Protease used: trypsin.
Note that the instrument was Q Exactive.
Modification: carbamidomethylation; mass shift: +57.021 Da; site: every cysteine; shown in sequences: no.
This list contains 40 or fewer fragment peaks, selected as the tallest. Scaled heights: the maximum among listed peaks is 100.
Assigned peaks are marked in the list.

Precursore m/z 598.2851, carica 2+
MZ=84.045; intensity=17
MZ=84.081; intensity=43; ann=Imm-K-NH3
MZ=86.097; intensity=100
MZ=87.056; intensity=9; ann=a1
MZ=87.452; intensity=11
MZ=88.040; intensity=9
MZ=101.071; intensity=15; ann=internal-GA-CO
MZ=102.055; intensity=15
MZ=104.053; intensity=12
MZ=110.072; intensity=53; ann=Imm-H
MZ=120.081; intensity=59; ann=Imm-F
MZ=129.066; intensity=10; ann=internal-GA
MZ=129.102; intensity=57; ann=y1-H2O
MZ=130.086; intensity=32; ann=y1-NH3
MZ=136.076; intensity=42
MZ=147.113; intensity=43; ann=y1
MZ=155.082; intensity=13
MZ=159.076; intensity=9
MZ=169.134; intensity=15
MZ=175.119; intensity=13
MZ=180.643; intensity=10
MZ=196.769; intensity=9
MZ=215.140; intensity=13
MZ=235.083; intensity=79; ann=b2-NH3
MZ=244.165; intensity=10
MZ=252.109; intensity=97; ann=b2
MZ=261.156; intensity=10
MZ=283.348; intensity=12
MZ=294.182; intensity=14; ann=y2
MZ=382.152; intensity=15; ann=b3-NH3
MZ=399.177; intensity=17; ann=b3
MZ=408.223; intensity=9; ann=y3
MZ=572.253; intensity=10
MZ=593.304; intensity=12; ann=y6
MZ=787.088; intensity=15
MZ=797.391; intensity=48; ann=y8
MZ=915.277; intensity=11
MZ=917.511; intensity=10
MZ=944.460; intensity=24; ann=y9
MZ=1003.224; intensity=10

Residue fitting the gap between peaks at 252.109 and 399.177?
The spacing comes out at 147.068. That corresponds to phenylalanine (F), residue mass 147.068.

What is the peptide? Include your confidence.
NHFGFGAGNFK - firm, 99%